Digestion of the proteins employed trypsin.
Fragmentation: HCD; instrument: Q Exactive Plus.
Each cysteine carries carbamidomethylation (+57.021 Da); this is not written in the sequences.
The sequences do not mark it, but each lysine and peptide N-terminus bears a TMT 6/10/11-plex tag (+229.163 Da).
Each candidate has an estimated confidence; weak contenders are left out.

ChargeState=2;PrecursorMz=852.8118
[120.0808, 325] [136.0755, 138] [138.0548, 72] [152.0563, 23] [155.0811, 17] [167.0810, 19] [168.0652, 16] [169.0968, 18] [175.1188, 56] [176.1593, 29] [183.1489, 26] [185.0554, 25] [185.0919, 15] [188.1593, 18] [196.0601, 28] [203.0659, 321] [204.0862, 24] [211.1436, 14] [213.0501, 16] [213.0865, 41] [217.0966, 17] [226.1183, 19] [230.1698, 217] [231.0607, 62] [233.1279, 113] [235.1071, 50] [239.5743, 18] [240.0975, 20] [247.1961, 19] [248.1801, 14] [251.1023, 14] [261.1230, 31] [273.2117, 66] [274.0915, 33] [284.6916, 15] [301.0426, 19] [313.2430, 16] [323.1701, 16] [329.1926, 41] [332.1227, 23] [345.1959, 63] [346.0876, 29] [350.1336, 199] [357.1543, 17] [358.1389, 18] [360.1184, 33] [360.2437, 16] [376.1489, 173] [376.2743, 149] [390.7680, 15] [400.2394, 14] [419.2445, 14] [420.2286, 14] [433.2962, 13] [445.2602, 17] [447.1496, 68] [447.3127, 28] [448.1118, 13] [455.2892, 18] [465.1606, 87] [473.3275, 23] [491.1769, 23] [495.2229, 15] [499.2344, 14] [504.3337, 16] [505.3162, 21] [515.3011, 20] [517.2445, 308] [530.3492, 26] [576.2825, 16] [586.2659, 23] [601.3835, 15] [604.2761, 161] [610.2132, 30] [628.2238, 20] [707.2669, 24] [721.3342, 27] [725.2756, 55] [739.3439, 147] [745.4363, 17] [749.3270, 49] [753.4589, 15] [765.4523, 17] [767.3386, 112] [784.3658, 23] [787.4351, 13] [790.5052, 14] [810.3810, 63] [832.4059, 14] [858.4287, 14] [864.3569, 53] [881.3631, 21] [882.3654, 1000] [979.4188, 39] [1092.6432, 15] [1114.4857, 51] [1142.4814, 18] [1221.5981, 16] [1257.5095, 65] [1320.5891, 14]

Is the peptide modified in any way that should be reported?
Yes, it carries phosphorylation on S11.

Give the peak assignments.
- y2, 301.0426
- y3, 448.1118
- b1, 345.1959
- b3, 517.2445
- b4, 604.2761
- b5, 767.3386
- b6, 882.3654
- b7, 979.4188
- b8, 1142.4814
- b9, 1257.5095
- y2-H3PO4, 203.0659
- y3-H3PO4, 350.1336
- y4-H3PO4, 465.1606
- y5-H3PO4, 628.2238
- y6-H3PO4, 725.2756
- b3-H2O, 499.2344
- b4-H2O, 586.2659
- b5-H2O, 749.3270
- b6-H2O, 864.3569
- a4, 576.2825
- a5, 739.3439
- a8, 1114.4857
- int DP-CO, 185.0919
- int DP, 213.0865
- int PY-CO, 233.1279
- int SY, 251.1023
- int PY, 261.1230
- int YDP, 376.1489
- int DPYD, 491.1769
- imm(F), 120.0808
- imm(Y), 136.0755
- tag ion, 230.1698

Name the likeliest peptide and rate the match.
{"DGDSYDPYDFS[Phospho]D": "99%"}

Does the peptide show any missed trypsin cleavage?
No, none.

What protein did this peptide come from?
DNA replication licensing factor MCM3 (MCM3, P25205), residues 701 to 712.

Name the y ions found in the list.
y2 and y3.